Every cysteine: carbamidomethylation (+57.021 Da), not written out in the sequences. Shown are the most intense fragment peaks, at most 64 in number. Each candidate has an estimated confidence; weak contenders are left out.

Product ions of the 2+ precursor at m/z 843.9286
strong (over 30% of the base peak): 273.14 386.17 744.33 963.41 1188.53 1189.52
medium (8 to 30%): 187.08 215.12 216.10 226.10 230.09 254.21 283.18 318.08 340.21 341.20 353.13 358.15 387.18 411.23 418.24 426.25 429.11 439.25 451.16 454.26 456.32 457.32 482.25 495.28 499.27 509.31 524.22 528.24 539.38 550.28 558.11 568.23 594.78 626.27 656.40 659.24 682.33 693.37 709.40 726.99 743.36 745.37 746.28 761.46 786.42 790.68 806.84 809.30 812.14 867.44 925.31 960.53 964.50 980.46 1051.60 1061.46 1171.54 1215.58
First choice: ITGNLPQGYSFSFQK 99%
Molecular formula: C78H115N19O23; Calculated monoisotopic mass: 1685.8413 Da; Precursor error: +0.8 ppm; Intensity explained: 38%; Bonds covered: 7 of 14; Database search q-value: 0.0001; Source protein: Putative branched-chain amino acid aminotransferase (Tery_4094, Q10XC2); Taxon: Trichodesmium erythraeum; Precursor neutral mass: 1685.843 Da; Order not fixed by the main ion series: I1-T2, G3-N4, P6-Q7, G8-Y9, S12-K15
Peak labels:
  1188.53 y10
  386.17 b4
  1189.52 y10 iso1
  963.41 y8
  499.27 b5
  743.36 y6
  358.15 a4
  187.08 a2
  215.12 b2
  509.31 y4
  656.40 y5
  387.18 b4 iso1
  964.50 y8 iso1
  594.78 y10++
  482.25 b5-NH3
  568.23 a6
  1171.54 y10-NH3
  254.21 b3-H2O

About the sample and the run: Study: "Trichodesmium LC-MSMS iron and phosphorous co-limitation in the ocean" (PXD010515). Taxon: Trichodesmium erythraeum IMS101. The sample: strain: IMS101. Digestion: trypsin. The spectra were recorded on Orbitrap Fusion. Low-resolution MS/MS; allow 0.5 m/z on fragment masses.